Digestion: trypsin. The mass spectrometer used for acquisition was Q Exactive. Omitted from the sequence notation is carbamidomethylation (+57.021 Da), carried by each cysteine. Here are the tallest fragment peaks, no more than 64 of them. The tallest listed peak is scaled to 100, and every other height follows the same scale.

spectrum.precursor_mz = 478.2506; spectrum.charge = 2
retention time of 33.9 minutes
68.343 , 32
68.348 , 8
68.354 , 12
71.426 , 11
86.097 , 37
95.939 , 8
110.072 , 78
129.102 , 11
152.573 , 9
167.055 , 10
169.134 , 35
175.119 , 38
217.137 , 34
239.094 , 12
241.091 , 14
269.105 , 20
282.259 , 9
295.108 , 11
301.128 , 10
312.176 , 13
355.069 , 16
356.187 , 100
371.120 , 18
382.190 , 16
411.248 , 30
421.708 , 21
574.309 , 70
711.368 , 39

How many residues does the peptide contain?
7 amino acid residues.

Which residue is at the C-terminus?
R (arginine).

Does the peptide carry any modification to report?
None.

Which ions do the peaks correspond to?
ion	m/z
y1 +R	175.119
y2 +H	312.176
y3 +V	411.248
y4 +Y	574.309
y5 +H	711.368
y5(2+)	356.187
y6(2+) +M	421.708
b3 +IMH	382.190
a2	217.137
int MH	269.105
int HY	301.128
imm L/I	86.097
imm H	110.072

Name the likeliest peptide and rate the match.
IMHYVHR
Probability: 0.99

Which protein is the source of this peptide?
Uncharacterized protein (C3747_247g25, A0A2V2VP10, Trypanosoma cruzi), residues 61 to 67 (other genes whose proteins hold it: 2).